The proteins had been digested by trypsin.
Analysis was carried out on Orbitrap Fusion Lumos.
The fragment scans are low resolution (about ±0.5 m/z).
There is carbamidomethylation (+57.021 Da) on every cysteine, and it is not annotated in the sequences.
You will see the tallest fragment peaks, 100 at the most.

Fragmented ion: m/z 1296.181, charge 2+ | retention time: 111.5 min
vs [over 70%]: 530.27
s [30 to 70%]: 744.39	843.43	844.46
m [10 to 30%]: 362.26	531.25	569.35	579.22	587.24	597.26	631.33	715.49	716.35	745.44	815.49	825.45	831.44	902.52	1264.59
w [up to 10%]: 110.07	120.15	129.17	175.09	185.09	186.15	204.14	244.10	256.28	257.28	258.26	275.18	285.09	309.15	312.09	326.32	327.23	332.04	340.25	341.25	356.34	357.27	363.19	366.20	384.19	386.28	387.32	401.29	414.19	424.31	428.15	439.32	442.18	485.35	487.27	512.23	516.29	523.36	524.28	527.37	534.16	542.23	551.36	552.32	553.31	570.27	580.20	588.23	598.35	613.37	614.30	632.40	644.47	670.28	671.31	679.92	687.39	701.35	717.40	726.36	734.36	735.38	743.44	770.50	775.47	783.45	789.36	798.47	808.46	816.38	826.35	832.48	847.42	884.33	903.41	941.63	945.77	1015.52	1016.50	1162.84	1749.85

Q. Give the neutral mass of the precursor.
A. (m/z − 1.00728) × 2 = 2590.347 Da.

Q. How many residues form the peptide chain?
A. It has 26 residues.

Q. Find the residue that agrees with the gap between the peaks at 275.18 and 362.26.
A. Difference 87.08, in line with serine (S) (residue mass 87.03).

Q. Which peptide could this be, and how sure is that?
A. GVTTTHFVPSM[Oxidation]LAAFIASLTPASAGK
Reliability: 0.98

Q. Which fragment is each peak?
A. 110.07 -> immonium H, 120.15 -> immonium F, 204.14 -> y2, 275.18 -> y3, 341.25 -> b4-18, 362.26 -> y4, 363.19 -> y4 iso1, 442.18 -> b5-18, 512.23 -> y6-18, 530.27 -> y6, 531.25 -> y6 iso1, 569.35 -> a6, 579.22 -> b6-18, 597.26 -> b6, 598.35 -> b6 iso1, 613.37 -> y7-18, 614.30 -> y7-17, 631.33 -> y7, 632.40 -> y7 iso1, 715.49 -> b14^2, 716.35 -> a7, 744.39 -> y8 or b7, 815.49 -> a8, 825.45 -> b8-18, 826.35 -> b8-18 iso1, 831.44 -> y9, 832.48 -> y9 iso1, 843.43 -> b8, 844.46 -> b8 iso1, 902.52 -> y10, 903.41 -> y10 iso1, 1015.52 -> y11, 1016.50 -> y11 iso1

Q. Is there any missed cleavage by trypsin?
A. Missed cleavages: none.

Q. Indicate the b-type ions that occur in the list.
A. b6, b8 and b14.

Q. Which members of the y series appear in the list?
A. y2, y3, y4, y6, y7, y9, y10 and y11.